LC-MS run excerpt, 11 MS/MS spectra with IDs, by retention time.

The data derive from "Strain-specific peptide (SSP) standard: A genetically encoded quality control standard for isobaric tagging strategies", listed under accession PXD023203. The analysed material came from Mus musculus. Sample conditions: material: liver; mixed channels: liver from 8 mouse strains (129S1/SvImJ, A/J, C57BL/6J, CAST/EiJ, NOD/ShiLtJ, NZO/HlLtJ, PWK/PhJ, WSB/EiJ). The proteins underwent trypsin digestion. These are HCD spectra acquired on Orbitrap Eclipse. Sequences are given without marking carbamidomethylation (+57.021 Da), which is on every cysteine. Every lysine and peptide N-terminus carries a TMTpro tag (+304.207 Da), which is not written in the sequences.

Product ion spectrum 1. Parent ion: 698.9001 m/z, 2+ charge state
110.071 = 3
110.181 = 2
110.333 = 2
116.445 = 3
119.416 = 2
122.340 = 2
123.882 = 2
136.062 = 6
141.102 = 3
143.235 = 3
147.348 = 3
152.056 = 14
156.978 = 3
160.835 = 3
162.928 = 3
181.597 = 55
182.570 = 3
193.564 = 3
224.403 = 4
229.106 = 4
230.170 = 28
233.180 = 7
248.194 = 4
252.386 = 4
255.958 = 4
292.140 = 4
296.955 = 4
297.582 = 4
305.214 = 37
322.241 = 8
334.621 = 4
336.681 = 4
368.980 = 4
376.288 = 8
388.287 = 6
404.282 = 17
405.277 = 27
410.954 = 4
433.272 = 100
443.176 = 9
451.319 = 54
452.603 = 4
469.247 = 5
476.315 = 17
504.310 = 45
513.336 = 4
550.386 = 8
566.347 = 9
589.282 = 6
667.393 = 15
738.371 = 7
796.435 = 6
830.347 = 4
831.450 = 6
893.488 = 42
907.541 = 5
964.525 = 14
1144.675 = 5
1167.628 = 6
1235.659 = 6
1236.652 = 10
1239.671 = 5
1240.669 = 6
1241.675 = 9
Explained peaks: y1 = 451.319; y2 = 566.347; y3 = 667.393; y4 = 796.435; y5 = 893.488; y6 = 964.525; b1 = 433.272; b2 = 504.310; b5 = 831.450; a1 = 405.277; a2 = 476.315; int PETD = 443.176; tag ion = 305.214
Suggested sequence: QAPETDK (99%)
Modifications: only the fixed ones
Precursor error: +0.1 ppm
Protein match: Protein LYRIC (Mtdh, Q80WJ7)
Residues: 150-156
Taxon: Mus musculus

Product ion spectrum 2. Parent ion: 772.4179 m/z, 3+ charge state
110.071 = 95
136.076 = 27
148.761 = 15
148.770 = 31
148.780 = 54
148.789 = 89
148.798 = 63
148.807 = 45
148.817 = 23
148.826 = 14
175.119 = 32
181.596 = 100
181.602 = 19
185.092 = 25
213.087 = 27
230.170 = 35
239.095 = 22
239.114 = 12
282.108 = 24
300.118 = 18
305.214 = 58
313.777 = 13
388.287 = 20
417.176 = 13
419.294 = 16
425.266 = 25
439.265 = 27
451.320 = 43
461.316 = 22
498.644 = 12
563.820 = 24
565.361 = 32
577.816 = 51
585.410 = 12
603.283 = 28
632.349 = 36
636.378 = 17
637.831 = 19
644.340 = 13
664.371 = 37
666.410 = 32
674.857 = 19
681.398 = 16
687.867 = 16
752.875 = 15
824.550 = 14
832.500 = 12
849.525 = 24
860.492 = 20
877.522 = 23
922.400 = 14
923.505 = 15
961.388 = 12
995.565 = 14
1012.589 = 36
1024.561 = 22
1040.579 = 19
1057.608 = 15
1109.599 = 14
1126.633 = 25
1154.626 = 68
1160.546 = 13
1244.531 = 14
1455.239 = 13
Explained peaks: y1 = 451.320; y2 = 565.361; y3 = 666.410; y5 = 923.505; y6 = 1024.561; b1 = 461.316; b3 = 681.398; b5 = 877.522; b5 2+ = 439.265; b6 = 1040.579; b7 = 1154.626; b7 2+ = 577.816; b3-NH3 = 664.371; b5-NH3 = 860.492; b8-NH3 2+ = 637.831; b9-H2O 2+ = 687.867; b10-NH3 2+ = 752.875; a5 = 849.525; a6 = 1012.589; a7 = 1126.633; imm H = 110.071; imm Y = 136.076; tag ion = 305.214
Suggested sequence: RGYPVYNHTEQTNK (99%)
Modifications: only the fixed ones
Precursor error: +0.1 ppm
Protein match: Glycine N-acyltransferase-like protein (Gm4952, Q5FW57)
Residues: 257-270
Taxon: Mus musculus

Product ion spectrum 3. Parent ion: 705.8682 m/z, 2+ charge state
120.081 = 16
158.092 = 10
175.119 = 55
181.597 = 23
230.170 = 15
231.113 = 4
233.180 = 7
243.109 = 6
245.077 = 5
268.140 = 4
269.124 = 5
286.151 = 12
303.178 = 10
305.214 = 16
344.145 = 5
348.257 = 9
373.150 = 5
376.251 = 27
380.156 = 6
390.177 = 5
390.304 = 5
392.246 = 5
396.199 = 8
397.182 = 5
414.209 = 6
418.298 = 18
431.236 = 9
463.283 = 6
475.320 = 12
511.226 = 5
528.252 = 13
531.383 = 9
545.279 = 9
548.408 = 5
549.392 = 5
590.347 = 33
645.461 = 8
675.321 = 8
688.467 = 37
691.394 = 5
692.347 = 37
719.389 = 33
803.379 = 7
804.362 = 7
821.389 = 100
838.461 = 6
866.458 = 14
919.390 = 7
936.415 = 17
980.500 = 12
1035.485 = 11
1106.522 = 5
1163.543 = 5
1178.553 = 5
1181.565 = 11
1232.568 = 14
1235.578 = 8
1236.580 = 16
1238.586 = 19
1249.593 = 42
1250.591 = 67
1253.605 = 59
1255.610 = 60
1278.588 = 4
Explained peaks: y1 = 175.119; y2 = 303.178; y3 = 431.236; y4 = 545.279; y5 = 692.347; y6 = 821.389; y7 = 936.415; y8 = 1035.485; b1 = 376.251; b2 = 475.320; b3 = 590.347; b4 = 719.389; b5 = 866.458; b6 = 980.500; y1-NH3 = 158.092; y2-NH3 = 286.151; y3-NH3 = 414.209; y4-NH3 = 528.252; y5-NH3 = 675.321; y6-H2O = 803.379; y6-NH3 = 804.362; y7-NH3 = 919.390; a1 = 348.257; a4 = 691.394; a5 = 838.461; int NQ = 243.109; int DE = 245.077; int VDE = 344.145; int FNQ = 390.177; imm F = 120.081; tag ion = 305.214
Suggested sequence: AVDEFNQQR (99%)
Modifications: only the fixed ones
Precursor error: -0.4 ppm
Protein match: Aldehyde oxidase 3 (Aox3, G3X982)
Residues: 988-996
Taxon: Mus musculus

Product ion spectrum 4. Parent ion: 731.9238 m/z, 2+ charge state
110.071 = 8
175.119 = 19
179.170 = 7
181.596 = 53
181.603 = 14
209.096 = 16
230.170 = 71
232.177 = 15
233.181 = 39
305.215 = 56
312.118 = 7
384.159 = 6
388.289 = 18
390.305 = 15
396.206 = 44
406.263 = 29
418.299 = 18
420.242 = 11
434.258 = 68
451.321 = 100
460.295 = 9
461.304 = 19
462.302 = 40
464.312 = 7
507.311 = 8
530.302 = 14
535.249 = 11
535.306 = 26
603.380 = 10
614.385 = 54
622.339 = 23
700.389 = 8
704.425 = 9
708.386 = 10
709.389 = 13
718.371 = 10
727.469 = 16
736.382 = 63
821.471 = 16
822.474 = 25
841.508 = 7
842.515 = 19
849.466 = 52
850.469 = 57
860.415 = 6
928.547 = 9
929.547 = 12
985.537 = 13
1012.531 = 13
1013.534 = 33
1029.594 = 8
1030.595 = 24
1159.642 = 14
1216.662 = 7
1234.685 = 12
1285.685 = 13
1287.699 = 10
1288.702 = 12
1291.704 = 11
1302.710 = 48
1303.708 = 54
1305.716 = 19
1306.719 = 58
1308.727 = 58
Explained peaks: y1 = 451.321; y2 = 614.385; y3 = 727.469; y4 = 841.508; y5 = 928.547; y6 = 1029.594; b1 = 434.258; b2 = 535.306; b3 = 622.339; b4 = 736.382; b5 = 849.466; b6 = 1012.531; b4-H2O = 718.371; a1 = 406.263; a2 = 507.311; a4 = 708.386; a5 = 821.471; tag ion = 305.215
Suggested sequence: ETSNLYK (99%)
Modifications: only the fixed ones
Precursor error: +0.4 ppm
Protein match: Protein NipSnap homolog 1 (Nipsnap1, O55125)
Residues: 67-73
Taxon: Mus musculus

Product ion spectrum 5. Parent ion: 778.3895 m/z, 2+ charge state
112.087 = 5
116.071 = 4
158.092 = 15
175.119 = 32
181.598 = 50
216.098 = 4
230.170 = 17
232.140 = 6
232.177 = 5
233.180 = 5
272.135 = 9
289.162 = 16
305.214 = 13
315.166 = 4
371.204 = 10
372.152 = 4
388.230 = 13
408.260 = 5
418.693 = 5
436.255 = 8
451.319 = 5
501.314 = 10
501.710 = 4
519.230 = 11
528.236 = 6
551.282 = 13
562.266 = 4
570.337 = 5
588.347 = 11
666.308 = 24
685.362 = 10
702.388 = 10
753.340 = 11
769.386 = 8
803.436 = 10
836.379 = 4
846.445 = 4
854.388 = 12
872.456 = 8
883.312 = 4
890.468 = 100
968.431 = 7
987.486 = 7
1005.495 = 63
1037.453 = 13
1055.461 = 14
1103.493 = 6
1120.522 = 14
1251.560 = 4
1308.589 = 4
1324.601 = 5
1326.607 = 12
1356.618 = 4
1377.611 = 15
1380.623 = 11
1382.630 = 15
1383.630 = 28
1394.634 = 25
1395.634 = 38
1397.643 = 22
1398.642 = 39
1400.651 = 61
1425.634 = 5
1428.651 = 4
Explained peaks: y1 = 175.119; y2 = 232.140; y3 = 289.162; y4 = 388.230; y5 = 501.314; y6 = 588.347; y7 = 702.388; y8 = 803.436; y9 = 890.468; y10 = 1005.495; y11 = 1120.522; b1 = 436.255; b2 = 551.282; b3 = 666.308; b4 = 753.340; b5 = 854.388; b6 = 968.431; b7 = 1055.461; y1-NH3 = 158.092; y3-NH3 = 272.135; y4-NH3 = 371.204; y6-H2O = 570.337; y7-NH3 = 685.362; y9-H2O = 872.456; y10-H2O = 987.486; y11-NH3 = 1103.493; b5-H2O = 836.379; b7-H2O = 1037.453; a1 = 408.260; precursor-H2O 2+ = 769.386; int TN = 216.098; int NSL = 315.166; imm R-NH3 = 112.087; tag ion = 305.214
Suggested sequence: MDDSTNSLVGGR (99%)
Modifications: only the fixed ones
Precursor error: +0.8 ppm
Protein match: Starch-binding domain-containing protein 1 (Stbd1, Q8C7E7)
Residues: 217-228
Taxon: Mus musculus

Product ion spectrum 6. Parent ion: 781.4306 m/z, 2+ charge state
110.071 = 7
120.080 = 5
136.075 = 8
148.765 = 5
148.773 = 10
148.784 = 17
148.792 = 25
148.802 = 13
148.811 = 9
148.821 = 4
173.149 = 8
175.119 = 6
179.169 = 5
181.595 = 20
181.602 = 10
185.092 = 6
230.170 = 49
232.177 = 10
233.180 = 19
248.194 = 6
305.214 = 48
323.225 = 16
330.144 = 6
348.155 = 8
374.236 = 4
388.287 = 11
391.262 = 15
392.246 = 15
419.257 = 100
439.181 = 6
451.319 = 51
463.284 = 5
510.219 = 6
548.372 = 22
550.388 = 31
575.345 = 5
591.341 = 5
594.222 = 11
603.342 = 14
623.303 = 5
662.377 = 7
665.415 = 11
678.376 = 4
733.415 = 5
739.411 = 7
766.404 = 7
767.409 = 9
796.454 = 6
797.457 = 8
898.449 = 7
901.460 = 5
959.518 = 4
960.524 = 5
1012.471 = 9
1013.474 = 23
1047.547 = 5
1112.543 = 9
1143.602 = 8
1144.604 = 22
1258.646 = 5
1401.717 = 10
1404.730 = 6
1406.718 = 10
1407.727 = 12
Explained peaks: y1 = 451.319; y2 = 550.388; y3 = 665.415; y4 = 796.454; y5 = 959.518; y7 = 1143.602; b1 = 419.257; b3 = 603.342; b4 = 766.404; b6 = 1012.471; a1 = 391.262; a3 = 575.345; int PSY-H2O = 330.144; int PSY = 348.155; int PSYMD = 594.222; imm Y = 136.075; tag ion = 305.214; y5 iso1 = 960.524
Suggested sequence: NPSYMDVK (99%)
Modifications: only the fixed ones
Precursor error: -0.0 ppm
Protein match: Microsomal triglyceride transfer protein large subunit (Mttp, O08601)
Residues: 550-557
Taxon: Mus musculus

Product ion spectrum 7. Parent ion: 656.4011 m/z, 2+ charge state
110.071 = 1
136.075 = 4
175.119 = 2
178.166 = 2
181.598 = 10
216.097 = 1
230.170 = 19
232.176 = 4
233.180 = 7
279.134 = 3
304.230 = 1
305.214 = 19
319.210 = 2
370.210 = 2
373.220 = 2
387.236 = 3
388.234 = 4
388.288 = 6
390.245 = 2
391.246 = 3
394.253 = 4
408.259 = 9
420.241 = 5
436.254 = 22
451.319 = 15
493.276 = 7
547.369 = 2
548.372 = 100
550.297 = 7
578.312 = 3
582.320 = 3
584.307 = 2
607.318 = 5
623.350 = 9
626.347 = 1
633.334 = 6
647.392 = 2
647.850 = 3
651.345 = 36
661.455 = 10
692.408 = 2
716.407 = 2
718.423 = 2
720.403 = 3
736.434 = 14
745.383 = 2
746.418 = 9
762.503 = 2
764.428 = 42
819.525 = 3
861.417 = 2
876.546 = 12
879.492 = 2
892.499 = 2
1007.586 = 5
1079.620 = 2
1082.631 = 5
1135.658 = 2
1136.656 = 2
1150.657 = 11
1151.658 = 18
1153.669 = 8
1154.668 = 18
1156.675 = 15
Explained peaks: y1 = 451.319; y2 = 548.372; y3 = 661.455; y4 = 762.503; y5 = 819.525; y6 = 876.546; b1 = 436.254; b2 = 493.276; b3 = 550.297; b4 = 651.345; b5 = 764.428; b4-H2O = 633.334; b5-H2O = 746.418; a1 = 408.259; a4 = 623.350; a5 = 736.434; precursor-H2O 2+ = 647.392; int GGT = 216.097; tag ion = 305.214
Suggested sequence: MGGTLPK (99%)
Modifications: only the fixed ones
Precursor error: -0.1 ppm
Protein match: Glycine N-acyltransferase-like protein Keg1 (Keg1, Q9DCY0)
Residues: 229-235
Taxon: Mus musculus

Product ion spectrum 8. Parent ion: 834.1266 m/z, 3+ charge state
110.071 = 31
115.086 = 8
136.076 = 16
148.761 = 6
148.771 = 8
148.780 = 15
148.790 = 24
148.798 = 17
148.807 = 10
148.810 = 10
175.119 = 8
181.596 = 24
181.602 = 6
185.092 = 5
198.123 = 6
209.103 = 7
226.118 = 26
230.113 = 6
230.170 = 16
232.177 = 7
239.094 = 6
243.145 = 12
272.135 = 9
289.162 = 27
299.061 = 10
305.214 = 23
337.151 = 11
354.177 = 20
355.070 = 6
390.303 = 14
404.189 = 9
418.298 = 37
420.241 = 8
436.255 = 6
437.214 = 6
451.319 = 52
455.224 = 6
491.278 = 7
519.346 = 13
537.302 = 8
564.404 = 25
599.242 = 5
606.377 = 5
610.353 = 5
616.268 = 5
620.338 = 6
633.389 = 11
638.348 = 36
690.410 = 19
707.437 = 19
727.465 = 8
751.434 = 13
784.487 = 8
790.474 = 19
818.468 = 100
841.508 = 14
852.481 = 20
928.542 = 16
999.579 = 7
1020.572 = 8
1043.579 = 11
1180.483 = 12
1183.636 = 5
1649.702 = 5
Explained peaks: y1 = 451.319; y2 = 564.404; y3 = 727.465; y4 = 784.487; y5 = 841.508; y6 = 928.542; y7 = 999.579; b1 = 418.298; b2 = 519.346; b3 = 633.389; b4 = 690.410; b5 = 818.468; b7 = 1043.579; a1 = 390.303; a5 = 790.474; int TGA = 230.113; int QPQ = 354.177; int PQQT = 455.224; imm Y = 136.076; tag ion = 305.214
Suggested sequence: ITNGQPQQTTGAASGGYIK (99%)
Modifications: only the fixed ones
Precursor error: +0.0 ppm
Protein match: Synaptosomal-associated protein 23 (Snap23, O09044)
Residues: 122-140
Taxon: Mus musculus

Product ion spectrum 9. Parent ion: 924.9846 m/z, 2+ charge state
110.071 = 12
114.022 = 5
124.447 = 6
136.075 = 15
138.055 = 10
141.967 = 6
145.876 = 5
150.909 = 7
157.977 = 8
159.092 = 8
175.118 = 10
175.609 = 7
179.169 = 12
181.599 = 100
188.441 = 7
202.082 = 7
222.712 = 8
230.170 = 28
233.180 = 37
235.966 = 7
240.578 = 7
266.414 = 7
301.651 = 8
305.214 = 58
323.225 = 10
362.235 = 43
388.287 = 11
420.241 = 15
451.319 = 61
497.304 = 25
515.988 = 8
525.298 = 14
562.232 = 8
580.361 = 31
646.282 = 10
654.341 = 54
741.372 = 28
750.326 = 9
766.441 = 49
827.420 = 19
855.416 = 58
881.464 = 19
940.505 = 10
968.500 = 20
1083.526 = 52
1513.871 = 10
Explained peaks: y1 = 451.319; y2 = 580.361; y3 = 766.441; y4 = 881.464; b1 = 362.235; b2 = 525.298; b3 = 654.341; b4 = 741.372; b5 = 855.416; b6 = 968.500; b7 = 1083.526; a2 = 497.304; a5 = 827.420; a6 = 940.505; int SN = 202.082; imm Y = 136.075; imm W = 159.092; tag ion = 305.214
Suggested sequence: GYESNIDWEK (99%)
Modifications: only the fixed ones
Precursor error: -0.2 ppm
Protein match: Aldehyde oxidase 1 (Aox1, O54754)
Residues: 1139-1148
Taxon: Mus musculus

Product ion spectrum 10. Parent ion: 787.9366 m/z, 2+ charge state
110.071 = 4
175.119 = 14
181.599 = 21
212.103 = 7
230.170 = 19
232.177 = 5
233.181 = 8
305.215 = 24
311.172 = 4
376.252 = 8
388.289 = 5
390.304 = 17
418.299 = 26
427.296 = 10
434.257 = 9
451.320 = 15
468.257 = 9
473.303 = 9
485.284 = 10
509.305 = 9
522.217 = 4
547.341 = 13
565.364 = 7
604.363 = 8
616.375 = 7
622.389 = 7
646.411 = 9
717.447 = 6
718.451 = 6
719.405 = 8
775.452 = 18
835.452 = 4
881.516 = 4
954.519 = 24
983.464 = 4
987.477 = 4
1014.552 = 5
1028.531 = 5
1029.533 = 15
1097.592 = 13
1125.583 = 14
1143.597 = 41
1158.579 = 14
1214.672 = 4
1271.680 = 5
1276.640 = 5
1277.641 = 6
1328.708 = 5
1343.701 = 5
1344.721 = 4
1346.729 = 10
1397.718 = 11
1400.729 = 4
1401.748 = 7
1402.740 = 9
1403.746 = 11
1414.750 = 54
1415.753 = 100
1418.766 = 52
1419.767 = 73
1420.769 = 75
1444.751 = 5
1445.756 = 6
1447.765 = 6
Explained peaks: y1 = 175.119; y4 = 485.284; y9 = 1028.531; b1 = 418.299; b2 = 547.341; b3 = 604.363; b4 = 717.447; y4-NH3 = 468.257; a1 = 390.304; tag ion = 305.215
Suggested sequence: IEGIQNMPNVR (90%)
Modifications: only the fixed ones
Precursor error: +1.0 ppm
Protein match: Sarcosine dehydrogenase, mitochondrial (Sardh, Q99LB7)
Residues: 302-312
Taxon: Mus musculus

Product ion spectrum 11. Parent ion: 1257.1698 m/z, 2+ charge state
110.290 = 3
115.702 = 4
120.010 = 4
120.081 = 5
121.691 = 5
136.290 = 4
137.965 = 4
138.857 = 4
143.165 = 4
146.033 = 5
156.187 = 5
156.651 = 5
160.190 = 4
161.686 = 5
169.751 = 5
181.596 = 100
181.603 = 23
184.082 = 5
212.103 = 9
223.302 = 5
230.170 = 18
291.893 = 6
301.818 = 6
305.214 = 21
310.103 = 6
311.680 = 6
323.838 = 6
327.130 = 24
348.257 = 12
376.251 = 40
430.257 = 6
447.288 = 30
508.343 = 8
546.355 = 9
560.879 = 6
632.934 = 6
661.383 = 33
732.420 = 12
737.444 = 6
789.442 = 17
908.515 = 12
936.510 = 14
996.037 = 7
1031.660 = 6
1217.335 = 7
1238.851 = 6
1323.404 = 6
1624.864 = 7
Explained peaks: y2 = 508.343; y4 = 737.444; b1 = 376.251; b2 = 447.288; b3 = 546.355; b4 = 661.383; b5 = 732.420; b6 = 789.442; b7 = 936.510; a1 = 348.257; a7 = 908.515; int PND = 327.130; imm F = 120.081; tag ion = 305.214
Suggested sequence: AAVDAGFVPNDMQVGQTGK (99%)
Modifications: only the fixed ones
Precursor error: +0.4 ppm
Protein match: Electron transfer flavoprotein subunit alpha, mitochondrial (Etfa, Q99LC5)
Residues: 250-268
Taxon: Mus musculus